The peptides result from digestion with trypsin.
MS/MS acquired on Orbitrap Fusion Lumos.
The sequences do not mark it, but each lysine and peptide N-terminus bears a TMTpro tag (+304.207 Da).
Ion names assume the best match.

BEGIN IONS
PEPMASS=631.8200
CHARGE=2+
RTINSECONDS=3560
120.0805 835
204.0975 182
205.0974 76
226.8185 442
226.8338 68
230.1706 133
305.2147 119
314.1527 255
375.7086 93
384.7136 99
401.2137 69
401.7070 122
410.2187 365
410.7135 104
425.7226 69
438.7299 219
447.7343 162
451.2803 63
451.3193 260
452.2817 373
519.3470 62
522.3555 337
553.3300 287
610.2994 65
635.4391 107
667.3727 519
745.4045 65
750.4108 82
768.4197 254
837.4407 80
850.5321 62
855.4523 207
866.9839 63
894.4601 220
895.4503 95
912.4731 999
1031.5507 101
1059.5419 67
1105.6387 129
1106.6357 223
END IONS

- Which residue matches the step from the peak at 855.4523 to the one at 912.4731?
  Taking the difference yields 57.0208, in agreement with glycine (G), residue mass 57.0215.

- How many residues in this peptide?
  A total of 9 residues.

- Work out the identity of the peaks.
  204.10 y_2+
452.28 b_1+
553.33 b_2+
667.37 b_3+
768.42 b_4+
855.45 b_5+
912.47 b_6+
1059.54 b_7+
750.41 b_4-H2O+
837.44 b_5-H2O+
894.46 b_6-H2O+
895.45 b_6-NH3+
1031.55 a_7+
205.10 internal GF
120.08 F immonium
305.21 intact tag

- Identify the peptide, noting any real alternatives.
  1) FTNTSGFAN [secure, 99%]

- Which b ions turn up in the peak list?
  b1, b2, b3, b4, b5, b6 and b7.

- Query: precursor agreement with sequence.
  Error in ppm: -0.7 (calculated m/z 631.8205).

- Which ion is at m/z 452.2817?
  Assignment for m/z 452.2817: b_1+, i.e. the first residue (F), charge 1+.